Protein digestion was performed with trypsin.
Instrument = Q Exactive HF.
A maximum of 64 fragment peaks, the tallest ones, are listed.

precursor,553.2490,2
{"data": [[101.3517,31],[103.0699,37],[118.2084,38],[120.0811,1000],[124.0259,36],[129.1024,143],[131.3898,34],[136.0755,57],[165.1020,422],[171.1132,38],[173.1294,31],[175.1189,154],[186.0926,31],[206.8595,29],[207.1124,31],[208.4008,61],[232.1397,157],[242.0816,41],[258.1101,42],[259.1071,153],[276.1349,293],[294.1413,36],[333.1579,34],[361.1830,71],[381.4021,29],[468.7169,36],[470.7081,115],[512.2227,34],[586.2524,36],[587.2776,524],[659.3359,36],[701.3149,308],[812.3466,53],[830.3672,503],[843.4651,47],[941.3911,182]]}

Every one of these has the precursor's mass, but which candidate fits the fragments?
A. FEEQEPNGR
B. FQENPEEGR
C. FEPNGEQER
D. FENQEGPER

B
Matches among the b and y ions: 2 for A, 8 for B, 1 for C and 3 for D.

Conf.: 99%
Annotation: 120.0811 (imm(F)), 175.1189 (y(1)), 232.1397 (y(2)), 258.1101 (internal-QE), 259.1071 (b(2)-NH3), 276.1349 (b(2)), 294.1413 (y(5)^2), 361.1830 (y(3)), 470.7081 (y(8)-H2O^2), 587.2776 (y(5)), 701.3149 (y(6)), 812.3466 (y(7)-H2O), 830.3672 (y(7)), 941.3911 (y(8)-NH3)